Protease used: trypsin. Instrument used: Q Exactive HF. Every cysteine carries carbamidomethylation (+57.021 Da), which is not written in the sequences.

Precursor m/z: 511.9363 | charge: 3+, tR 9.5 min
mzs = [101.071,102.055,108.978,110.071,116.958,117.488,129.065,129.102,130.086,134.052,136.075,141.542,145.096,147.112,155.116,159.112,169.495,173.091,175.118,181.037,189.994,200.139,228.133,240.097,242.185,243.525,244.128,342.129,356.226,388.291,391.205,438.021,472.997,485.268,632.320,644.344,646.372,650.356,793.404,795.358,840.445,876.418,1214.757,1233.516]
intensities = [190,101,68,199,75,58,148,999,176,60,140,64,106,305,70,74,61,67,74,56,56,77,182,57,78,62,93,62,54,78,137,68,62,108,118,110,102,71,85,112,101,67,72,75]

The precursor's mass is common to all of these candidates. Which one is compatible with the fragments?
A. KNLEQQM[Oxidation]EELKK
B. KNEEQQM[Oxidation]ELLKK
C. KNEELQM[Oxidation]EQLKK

(A)
The counts of b and y ions that match are 6 for A, 2 for B and 2 for C.

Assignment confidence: near certain
Matched peaks: 101.071 is immonium Q | 102.055 is immonium E | 129.102 is y1-18 | 130.086 is y1-17 | 147.112 is y1 | 356.226 is b3 | 388.291 is y3 | 485.268 is b4 | 646.372 is y5 | 793.404 is y6